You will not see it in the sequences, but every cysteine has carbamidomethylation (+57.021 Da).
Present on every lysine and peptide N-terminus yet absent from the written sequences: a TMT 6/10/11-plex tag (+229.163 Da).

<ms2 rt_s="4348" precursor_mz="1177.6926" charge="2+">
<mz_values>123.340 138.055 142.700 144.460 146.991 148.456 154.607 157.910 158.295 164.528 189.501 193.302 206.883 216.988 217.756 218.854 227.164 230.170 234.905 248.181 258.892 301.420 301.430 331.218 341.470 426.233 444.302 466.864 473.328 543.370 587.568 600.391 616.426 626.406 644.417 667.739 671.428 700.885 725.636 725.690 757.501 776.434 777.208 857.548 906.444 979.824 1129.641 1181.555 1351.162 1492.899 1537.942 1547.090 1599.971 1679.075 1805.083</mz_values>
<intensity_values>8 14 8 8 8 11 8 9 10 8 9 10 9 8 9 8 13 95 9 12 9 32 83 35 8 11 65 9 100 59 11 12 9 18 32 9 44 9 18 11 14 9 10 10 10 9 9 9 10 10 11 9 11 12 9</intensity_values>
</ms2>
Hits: {"TLVTLGSQTPVQTQPTPK": "90%"}
Modified residues: only the fixed ones | Formula: C99[13C]8H182N24[15N]2O32 | Precursor mass error: +3.6 ppm | Backbone bonds with an ion: 7 of 17 | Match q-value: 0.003 | Stretches of unproven order: G6-Q14, P15-T16, P17-K18
Assigned peaks:
* 473.328 = y2
* 671.428 = y4
* 331.218 = b1
* 444.302 = b2
* 543.370 = b3
* 644.417 = b4
* 757.501 = b5
* 626.406 = b4-H2O
* 616.426 = a4
* 426.233 = internal QTPV
* 230.170 = cleaved tag

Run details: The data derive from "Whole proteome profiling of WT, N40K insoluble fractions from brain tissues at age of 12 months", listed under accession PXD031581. The sample was prepared from Mus musculus. The proteins had been digested by trypsin. MS instrument: Q Exactive HF | fragmentation: HCD.